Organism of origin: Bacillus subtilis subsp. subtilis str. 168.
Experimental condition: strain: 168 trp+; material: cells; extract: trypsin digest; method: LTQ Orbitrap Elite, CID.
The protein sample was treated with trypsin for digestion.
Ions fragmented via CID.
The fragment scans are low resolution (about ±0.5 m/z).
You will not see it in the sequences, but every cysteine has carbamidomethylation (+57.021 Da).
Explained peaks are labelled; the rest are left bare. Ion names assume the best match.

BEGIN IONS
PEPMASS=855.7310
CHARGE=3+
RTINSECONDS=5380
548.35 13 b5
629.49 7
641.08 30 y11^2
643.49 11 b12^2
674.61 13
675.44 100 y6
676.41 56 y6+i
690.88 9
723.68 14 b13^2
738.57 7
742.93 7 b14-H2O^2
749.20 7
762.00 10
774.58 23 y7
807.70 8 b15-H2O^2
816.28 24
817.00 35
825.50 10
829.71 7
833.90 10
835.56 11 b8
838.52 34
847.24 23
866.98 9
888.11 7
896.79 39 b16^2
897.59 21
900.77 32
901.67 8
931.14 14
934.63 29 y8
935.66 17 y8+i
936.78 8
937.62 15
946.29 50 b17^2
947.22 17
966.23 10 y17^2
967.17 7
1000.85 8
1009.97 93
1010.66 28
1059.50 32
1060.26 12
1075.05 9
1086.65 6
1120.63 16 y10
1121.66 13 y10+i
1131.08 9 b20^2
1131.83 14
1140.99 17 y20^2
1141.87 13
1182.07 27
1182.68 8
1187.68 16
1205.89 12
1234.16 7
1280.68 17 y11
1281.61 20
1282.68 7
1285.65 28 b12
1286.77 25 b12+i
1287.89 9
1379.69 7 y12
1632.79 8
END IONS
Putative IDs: {"VGEYVSAETHIVCGECVPCLTGK": "99%"}
Modifications: only the fixed ones
Elemental formula: C108H173N29O37S3
Monoisotopic mass: 2564.1709 Da
Precursor mass error: +0.1 ppm
Explained intensity: 45%
Bonds covered: 11 of 22
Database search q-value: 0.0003
Protein: L-threonine 3-dehydrogenase (tdh, O31776)
Residues: 86-108
Neutral mass: 2564.171 Da
Order not shown by the fragments: V1-E3, Y4-V5, A7-E8, T9-I11, G14-E15, P18-L20, T21-K23